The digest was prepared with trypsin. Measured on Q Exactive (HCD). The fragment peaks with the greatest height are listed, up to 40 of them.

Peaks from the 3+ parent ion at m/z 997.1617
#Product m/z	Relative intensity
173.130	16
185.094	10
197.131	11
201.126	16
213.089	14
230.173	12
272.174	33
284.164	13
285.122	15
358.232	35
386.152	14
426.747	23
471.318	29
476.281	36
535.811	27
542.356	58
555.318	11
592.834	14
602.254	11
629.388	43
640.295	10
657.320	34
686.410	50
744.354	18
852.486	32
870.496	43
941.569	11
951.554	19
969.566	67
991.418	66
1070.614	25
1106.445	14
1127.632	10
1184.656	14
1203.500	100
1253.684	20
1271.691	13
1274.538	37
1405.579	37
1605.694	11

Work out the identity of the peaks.
y2 +PR at 272.174 | y5 +PC[Carbamidomethyl]Q at 657.320 | y6 +S at 744.354 | y8 +SC[Carbamidomethyl] at 991.418 | y9 +D at 1106.445 | y10 +P at 1203.500 | y10^2 at 602.254 | y11 +A at 1274.538 | y12 +M at 1405.579 | y14 +TV at 1605.694 | b1 +[TMT6plex]-Q at 358.232 | b2 +I at 471.318 | b3 +A at 542.356 | b4 +S at 629.388 | b5 +G at 686.410 | b7 +PS at 870.496 | b8 +V at 969.566 | b9 +T at 1070.614 | b10 +G at 1127.632 | b11 +G at 1184.656 | b12 +S at 1271.691 | y5-NH3 at 640.295 | b7-H2O at 852.486 | b8-H2O at 951.554 | b12-H2O at 1253.684 | a8 at 941.569 | internal VT-CO at 173.130 | internal PS at 185.094 | internal VT at 201.126 | internal PD at 213.089 | internal PSV at 284.164 | internal PC[Carbamidomethyl]Q at 386.152 | cleaved tag at 230.173

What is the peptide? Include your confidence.
[TMT6plex]-QIASGPSVTGGSITVMAPDSC[Carbamidomethyl]SPC[Carbamidomethyl]QPR (99%)

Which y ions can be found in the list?
y2, y5, y6, y8, y9, y10, y11, y12 and y14.

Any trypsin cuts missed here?
Count: 0.

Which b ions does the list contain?
b1, b2, b3, b4, b5, b7, b8, b9, b10, b11 and b12.

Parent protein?
Keratin, type II cuticular 87 (Krt87, Q6IMF0, Mus musculus), residues 454 to 480.